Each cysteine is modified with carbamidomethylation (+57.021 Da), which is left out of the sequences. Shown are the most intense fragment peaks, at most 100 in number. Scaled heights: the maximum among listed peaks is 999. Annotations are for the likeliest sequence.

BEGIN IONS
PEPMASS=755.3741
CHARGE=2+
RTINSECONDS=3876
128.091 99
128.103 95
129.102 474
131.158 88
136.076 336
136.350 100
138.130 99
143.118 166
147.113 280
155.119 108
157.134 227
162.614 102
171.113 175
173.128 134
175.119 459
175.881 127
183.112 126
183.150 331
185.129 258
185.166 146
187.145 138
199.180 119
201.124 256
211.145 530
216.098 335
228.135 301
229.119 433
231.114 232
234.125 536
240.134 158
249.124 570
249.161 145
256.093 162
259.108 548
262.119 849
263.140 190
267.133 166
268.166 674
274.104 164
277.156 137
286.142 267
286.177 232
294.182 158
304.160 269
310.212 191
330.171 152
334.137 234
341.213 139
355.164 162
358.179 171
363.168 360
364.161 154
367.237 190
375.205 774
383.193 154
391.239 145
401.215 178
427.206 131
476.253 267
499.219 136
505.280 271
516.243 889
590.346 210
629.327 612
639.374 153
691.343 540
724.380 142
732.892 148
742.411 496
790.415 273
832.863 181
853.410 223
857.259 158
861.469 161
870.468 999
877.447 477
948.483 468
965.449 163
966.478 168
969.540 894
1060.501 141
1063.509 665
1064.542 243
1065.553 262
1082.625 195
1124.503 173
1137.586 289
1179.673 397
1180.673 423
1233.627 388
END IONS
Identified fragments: 147.113 y1 +K, 391.239 y3 +IM, 505.280 y4 +N, 691.343 y6 +AD, 790.415 y7 +V, 877.447 y8 +S, 948.483 y9 +A, 1063.509 y10 +D, 1233.627 y12 +GL, 334.137 b3 +EFG, 129.102 y1-H2O, 259.108 b2-H2O, 249.124 a2
Proposed peptide: EFGLDASVADNIMK (0.99)
Formula: C65H104N16O23S; Calculated monoisotopic mass: 1508.7181 Da; Error: +10.3 ppm; Explained intensity: 21%; Cleavages seen: 10 of 13; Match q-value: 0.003

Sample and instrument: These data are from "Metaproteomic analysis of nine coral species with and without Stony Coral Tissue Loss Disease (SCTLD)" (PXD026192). Conditions of this sample: organism: Diploria labyrinthiformis; material: coral nubbin (tissue with skeleton). Protease: trypsin. Measurements were performed with Orbitrap Fusion Lumos as the instrument.